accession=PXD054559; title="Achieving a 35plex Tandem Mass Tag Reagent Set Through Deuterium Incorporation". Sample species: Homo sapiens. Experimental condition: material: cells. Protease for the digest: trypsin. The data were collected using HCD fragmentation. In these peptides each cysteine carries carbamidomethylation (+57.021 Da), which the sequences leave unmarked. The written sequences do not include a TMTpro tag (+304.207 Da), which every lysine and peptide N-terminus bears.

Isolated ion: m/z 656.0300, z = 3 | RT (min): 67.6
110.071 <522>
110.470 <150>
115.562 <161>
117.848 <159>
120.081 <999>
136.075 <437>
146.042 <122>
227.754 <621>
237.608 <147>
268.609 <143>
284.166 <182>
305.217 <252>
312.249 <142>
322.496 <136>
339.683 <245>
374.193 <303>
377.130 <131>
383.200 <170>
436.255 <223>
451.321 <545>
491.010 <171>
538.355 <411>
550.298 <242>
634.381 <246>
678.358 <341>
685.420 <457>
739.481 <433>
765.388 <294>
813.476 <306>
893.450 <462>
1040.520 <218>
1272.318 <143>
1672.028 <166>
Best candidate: MNQSQFIQFSK 0.99
Modifications: only the fixed ones; Elemental formula: C76[13C]14H142N18[15N]4O24S; Monoisotopic mass: 1965.0639 Da; Matched intensity: 49%; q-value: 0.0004; Protein match: TBC1 domain family member 8B (TBC1D8B, Q0IIM8); Organism: Homo sapiens; Residues whose order the peaks leave open: none
Peak annotations: 120.081 immonium F | 305.217 whole tag | 436.255 b1 | 451.321 y1 | 538.355 y2 | 550.298 b2 | 678.358 b3 | 685.420 y3 | 765.388 b4 | 813.476 y4 | 893.450 b5 | 1040.520 b6